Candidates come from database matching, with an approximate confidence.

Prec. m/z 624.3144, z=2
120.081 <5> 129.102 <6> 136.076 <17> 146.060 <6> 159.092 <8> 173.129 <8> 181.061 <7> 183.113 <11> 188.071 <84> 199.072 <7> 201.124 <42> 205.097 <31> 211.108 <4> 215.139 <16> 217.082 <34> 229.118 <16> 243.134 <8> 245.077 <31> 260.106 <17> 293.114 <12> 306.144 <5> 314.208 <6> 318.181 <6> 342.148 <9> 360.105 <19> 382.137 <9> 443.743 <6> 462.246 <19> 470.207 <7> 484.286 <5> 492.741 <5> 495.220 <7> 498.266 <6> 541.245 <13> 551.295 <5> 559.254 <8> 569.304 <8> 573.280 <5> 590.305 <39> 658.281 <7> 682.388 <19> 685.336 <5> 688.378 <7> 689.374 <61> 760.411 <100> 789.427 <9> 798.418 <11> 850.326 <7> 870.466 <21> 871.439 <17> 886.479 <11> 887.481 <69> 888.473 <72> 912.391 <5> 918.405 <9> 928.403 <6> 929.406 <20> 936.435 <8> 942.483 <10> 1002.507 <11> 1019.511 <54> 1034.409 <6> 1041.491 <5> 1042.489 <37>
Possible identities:
- EVMQAVQRTW (confidence 99%)
PTMs: none | Elemental formula: C54H86N16O16S | Precursor mass error: +1.1 ppm | Matched intensity: 49% | Bonds covered: 8 of 9 | Precursor neutral mass: 1246.614 Da | Residues the ladder does not order: E1-V2
Assigned peaks:
159.092 → imm(W)
201.124 → a2
205.097 → y1
211.108 → b2-H2O
229.118 → b2
260.106 → internal MQ
306.144 → y2
342.148 → b3-H2O
462.246 → y3
470.207 → b4-H2O
541.245 → b5-H2O
559.254 → b5
573.280 → y4-NH3
590.305 → y4
689.374 → y5
760.411 → y6
870.466 → y7-H2O
871.439 → y7-NH3
888.473 → y7
942.483 → b8
1019.511 → y8
Looks chimeric with: DEDPTGNKALW (2+, m/z 623.29): b2 245.077, y2 318.181, b3 360.105, y6 688.378, y7 789.427, y8 886.479, b9 928.403, b10 1041.491

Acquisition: The sample derives from Homo sapiens. Sample conditions: material: primary tumor tissue (large intestine); clinical group: colorectal adenocarcinoma; extract: HLA class I peptides (W6/32 immunoprecipitation). Digestion enzyme: none used. The instrument in this experiment was Orbitrap Ascend.